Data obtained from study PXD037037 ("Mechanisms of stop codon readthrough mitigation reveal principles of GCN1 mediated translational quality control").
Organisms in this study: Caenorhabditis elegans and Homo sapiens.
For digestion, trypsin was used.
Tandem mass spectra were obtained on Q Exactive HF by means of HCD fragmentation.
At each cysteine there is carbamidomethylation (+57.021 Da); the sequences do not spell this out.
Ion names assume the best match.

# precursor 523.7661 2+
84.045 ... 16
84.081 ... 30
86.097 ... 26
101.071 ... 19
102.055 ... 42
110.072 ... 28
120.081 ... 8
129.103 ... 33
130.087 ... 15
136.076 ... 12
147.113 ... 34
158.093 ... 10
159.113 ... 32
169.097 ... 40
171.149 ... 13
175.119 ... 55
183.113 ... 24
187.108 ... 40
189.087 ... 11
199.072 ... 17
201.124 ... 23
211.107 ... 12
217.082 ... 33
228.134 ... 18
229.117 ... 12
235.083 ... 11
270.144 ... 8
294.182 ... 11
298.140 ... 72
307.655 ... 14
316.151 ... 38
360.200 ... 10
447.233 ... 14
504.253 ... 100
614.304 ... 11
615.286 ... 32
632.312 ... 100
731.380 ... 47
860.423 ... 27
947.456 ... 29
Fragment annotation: 175.119 is y1, 360.200 is y3, 447.233 is y4, 504.253 is y5, 632.312 is y6, 731.380 is y7, 860.423 is y8, 947.456 is y9, 187.108 is b2, 316.151 is b3, 158.093 is y1-NH3, 614.304 is y6-H2O, 615.286 is y6-NH3, 307.655 is y6-H2O++, 169.097 is b2-H2O, 298.140 is b3-H2O, 159.113 is a2, 189.087 is SE-CO internal, 199.072 is SE-H2O internal, 201.124 is EV-CO internal, 211.107 is EV-H2O internal, 217.082 is SE internal, 228.134 is VQ internal, 229.117 is EV internal, 84.045 is E-H2O immonium, 101.071 is Q immonium, 102.055 is E immonium
ID: VSEVQGSANR
Confidence: 0.99
PTMs: none; Molecular formula: C41H71N15O17; Monoisotopic mass: 1045.5152 Da; Precursor error: +2.3 ppm; Species: Caenorhabditis elegans; Order taken from the database: A8-N9